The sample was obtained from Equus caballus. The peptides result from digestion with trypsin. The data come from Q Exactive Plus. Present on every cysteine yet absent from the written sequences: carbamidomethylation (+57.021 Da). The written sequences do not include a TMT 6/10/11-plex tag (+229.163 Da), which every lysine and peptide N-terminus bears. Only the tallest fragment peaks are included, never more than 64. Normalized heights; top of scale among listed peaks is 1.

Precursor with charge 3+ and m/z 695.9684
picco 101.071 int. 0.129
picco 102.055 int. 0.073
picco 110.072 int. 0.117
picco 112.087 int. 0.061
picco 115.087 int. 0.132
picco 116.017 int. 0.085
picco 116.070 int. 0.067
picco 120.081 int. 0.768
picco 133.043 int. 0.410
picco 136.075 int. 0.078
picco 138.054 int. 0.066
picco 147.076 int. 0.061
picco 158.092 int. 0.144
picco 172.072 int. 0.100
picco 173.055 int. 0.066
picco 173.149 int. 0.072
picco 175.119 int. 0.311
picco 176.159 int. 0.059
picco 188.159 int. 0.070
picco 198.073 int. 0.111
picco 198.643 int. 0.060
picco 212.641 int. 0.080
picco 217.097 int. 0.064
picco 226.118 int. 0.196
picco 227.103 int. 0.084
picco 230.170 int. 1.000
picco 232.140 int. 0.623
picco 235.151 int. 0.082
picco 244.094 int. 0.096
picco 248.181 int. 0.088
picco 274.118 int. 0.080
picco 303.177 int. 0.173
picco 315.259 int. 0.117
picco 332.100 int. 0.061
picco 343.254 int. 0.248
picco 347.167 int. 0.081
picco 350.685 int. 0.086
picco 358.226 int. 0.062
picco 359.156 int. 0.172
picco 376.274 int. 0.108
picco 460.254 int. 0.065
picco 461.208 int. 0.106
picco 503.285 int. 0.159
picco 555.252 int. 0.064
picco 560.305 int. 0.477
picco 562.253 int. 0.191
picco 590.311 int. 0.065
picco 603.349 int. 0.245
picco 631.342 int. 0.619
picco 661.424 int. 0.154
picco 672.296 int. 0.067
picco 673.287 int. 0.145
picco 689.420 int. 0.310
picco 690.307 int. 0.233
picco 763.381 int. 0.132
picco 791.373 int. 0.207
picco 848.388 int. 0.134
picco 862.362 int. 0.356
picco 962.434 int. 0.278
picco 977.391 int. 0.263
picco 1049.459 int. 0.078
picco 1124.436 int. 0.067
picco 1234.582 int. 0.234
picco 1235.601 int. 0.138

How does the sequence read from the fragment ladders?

The precursor sits at m/z 695.9684 with charge 3+, so the neutral mass is 2084.883 Da.

From a start of water plus a proton (19.018), the y ions read from the C-terminal end:
y1 175.119: +156.101 = R
y2 232.140: +57.021 = G
y3 347.167: +115.027 = D
y4 461.208: +114.041 = N
y5 562.253: +101.045 = T
y 862.362: +300.109 = a gap that fits H + Y, or N + W (order open)
y 977.391: +115.029 = D
Subtract the last y ion from the whole peptide (MH+): 1108.50 = a stretch that the mass alone does not identify

Stepping through the b ions from the N-terminus, beginning from a proton (1.007):
b1 343.254: +342.247 = L/I with the terminal +229.16
b2 503.285: +160.031 = C(+57.02)
b3 560.305: +57.020 = G
b4 631.342: +71.037 = A
b5 791.373: +160.031 = C(+57.02)
b6 848.388: +57.015 = G
b7 962.434: +114.046 = N

The complement of y 977.391 lies 147.07 from b 962.434: F

That gives LCGACGNFD(300.109 Da)TNDGR; these steps do not settle the rest. Leu and Ile weigh the same, so both are written L.

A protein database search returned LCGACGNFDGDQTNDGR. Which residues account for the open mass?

The gap of 300.109 is GDQ, calculated 300.107.
The whole peptide comes to 2084.884 Da, against 2084.883 measured.

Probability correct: 0.99
Fragment annotation:
175.119,y1 +R
232.140,y2 +G
347.167,y3 +D
461.208,y4 +N
562.253,y5 +T
862.362,y8 +GDQ
977.391,y9 +D
343.254,b1 +L
503.285,b2 +C
560.305,b3 +G
631.342,b4 +A
791.373,b5 +C
848.388,b6 +G
962.434,b7 +N
158.092,y1-NH3
673.287,y6-NH3
315.259,a1
603.349,a4
763.381,a5
172.072,int GN
173.055,int DG
244.094,int DQ
332.100,int CGN
101.071,immonium Q
112.087,immonium R-NH3
120.081,immonium F
133.043,immonium C(cam)
230.170,intact tag